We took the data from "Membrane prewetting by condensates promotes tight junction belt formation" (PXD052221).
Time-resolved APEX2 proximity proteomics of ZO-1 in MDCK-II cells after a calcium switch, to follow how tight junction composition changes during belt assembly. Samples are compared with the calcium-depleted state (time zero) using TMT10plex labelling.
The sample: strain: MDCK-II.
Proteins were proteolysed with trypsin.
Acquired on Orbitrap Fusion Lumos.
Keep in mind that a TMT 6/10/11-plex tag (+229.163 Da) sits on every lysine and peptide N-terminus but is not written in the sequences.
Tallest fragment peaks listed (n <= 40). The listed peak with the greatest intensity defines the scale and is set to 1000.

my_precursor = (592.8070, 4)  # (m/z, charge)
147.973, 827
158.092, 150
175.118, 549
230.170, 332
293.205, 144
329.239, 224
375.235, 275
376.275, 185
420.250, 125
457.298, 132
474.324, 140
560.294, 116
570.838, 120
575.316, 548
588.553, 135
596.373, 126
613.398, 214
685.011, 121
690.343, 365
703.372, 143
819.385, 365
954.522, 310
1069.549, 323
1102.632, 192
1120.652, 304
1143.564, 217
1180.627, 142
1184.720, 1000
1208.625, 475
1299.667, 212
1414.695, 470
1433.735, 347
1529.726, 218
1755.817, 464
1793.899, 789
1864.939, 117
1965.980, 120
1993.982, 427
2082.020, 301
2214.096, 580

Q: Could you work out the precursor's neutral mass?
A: 2367.199 Da, which is the difference m/z − 1.00728 multiplied by 4.

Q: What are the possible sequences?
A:
1. VQRPEDDRPQVEDAESLR [very high]

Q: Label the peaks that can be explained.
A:
158.09 y1-NH3
175.12 y1
230.17 tag ion
329.24 b1
375.24 y3
420.25 b5²⁺
457.30 b2
560.29 b12³⁺
575.32 y5
588.55 prec-NH3⁴⁺
596.37 b3-NH3
613.40 b3
690.34 y6
819.39 y7
954.52 b6
1069.55 b7
1143.56 y10
1208.63 b8-NH3
1299.67 y11
1414.70 y12
1433.74 b10-NH3
1529.73 y13
1755.82 y15
1793.90 b13
1864.94 b14
1965.98 a15
1993.98 b15